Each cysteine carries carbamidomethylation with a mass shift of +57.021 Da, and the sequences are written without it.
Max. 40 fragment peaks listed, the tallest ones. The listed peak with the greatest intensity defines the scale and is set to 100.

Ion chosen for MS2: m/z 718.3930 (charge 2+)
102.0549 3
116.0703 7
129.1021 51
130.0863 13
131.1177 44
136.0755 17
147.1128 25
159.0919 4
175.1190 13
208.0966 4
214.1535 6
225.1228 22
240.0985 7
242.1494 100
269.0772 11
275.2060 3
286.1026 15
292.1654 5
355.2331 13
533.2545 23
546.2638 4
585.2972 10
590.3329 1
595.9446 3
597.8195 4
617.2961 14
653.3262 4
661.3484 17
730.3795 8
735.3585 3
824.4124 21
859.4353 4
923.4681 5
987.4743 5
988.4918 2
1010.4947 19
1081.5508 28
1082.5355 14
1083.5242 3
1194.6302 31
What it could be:
* LQLASVYKGEAEK (prob. 99%)
Chemical formula: C64H106N16O21
Matched intensity: 65%
Cleavages seen: 6 of 12
Labelled peaks:
immonium E 102.0549
y1-H2O 129.1021
y1-NH3 130.0863
immonium Y 136.0755
y1 147.1128
a2 214.1535
b2-NH3 225.1228
b2 242.1494
int YK 292.1654
b3 355.2331
y5 533.2545
y11²⁺ 597.8195
y6 661.3484
y7 824.4124
y10 1081.5508
y11 1194.6302

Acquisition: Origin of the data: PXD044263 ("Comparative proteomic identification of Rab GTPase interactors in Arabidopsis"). Sample: Arabidopsis thaliana. Conditions of this sample: strain: Col-0; material: roots; treatment: naphthyl acetic acid; dose: 5 µM; time: 3 days after treatment (17 days growth); medium: 0.3x Murashige and Skoog, 1% sucrose, liquid; extract: anti-GFP co-immunoprecipitation of crosslinked microsomes. Peptides were produced with trypsin as the protease. Mass spectrometer: Q Exactive.